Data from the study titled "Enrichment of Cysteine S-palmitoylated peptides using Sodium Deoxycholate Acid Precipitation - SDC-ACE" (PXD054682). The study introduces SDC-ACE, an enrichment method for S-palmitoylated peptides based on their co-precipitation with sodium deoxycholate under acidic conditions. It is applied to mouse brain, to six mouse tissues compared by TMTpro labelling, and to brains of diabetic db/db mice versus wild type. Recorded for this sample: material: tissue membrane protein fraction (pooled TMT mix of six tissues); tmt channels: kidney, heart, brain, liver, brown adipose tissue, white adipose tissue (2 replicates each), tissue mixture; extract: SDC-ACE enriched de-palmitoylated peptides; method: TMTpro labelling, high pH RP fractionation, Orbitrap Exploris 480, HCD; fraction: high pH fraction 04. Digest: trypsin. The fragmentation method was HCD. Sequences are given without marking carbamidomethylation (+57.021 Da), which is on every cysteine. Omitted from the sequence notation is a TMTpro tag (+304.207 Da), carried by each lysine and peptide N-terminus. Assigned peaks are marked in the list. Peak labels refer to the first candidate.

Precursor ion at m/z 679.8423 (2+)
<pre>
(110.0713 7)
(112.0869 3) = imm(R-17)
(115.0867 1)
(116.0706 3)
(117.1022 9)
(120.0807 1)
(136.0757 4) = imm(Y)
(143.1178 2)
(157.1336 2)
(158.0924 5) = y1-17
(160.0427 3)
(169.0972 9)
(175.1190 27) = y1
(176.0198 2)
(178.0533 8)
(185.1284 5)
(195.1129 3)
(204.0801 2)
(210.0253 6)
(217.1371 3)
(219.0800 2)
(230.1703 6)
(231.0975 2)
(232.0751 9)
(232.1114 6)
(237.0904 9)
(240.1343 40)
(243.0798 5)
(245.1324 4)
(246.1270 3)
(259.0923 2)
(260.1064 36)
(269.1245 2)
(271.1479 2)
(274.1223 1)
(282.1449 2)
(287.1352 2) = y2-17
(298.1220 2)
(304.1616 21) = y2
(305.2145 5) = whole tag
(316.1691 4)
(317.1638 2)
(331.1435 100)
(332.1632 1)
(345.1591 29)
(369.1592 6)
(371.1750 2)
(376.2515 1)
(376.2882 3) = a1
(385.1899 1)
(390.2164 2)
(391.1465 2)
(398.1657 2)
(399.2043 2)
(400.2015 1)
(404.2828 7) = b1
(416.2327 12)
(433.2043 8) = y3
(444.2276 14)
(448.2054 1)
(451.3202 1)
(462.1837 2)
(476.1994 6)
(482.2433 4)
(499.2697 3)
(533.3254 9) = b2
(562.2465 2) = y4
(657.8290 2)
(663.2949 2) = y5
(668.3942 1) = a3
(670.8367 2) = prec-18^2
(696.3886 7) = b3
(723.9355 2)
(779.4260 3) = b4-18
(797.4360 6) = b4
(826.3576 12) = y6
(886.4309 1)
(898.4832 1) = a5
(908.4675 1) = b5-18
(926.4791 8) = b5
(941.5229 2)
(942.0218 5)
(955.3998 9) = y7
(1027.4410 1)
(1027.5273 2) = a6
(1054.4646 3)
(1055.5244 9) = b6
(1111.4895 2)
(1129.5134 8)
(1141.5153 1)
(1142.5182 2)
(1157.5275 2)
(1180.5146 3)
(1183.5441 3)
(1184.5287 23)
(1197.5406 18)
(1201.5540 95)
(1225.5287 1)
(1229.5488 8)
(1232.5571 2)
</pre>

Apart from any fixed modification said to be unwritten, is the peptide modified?
Negative.

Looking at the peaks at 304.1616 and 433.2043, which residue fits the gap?
The distance between the peaks is 129.0427, which fits the residue mass of glutamate (E), 129.0426.

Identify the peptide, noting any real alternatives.
VEYTEEER (confident)

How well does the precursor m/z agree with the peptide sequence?
Computed m/z 679.8416, giving +1.1 ppm error.